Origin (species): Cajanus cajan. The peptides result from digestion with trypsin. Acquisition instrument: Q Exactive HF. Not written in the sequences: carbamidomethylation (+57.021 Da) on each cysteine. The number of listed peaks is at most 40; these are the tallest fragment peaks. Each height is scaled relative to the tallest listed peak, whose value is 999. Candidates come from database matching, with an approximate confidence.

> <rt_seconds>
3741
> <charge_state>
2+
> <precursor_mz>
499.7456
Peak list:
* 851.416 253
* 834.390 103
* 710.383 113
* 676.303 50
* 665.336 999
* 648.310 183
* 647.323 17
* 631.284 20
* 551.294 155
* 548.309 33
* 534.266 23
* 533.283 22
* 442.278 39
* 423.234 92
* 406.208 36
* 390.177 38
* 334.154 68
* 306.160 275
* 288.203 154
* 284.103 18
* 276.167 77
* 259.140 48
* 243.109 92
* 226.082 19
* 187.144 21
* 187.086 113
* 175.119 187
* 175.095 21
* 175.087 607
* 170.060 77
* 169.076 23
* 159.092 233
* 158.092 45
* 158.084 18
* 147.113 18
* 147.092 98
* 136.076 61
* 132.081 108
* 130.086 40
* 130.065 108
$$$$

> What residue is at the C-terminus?
It is arginine (R).

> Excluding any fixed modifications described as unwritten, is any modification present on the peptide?
No, there is none to report.

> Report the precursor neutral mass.
997.477 Da, where the mass equals 2 times (m/z − 1.00728).

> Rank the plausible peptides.
FWNQFTR - 99%

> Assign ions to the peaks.
y1 175.119
y2 276.167
y3 423.234
y4 551.294
y5 665.336
y6 851.416
b2 334.154
y1-NH3 158.092
y2-NH3 259.140
y3-NH3 406.208
y4-H2O 533.283
y4-NH3 534.266
y5-H2O 647.323
y5-NH3 648.310
y6-NH3 834.390
a2 306.160
int NQ 243.109
int NQF 390.177
imm. W 159.092

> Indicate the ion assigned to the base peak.
m/z 665.336, ion y5, the last 5 residues (NQFTR), charge 1+.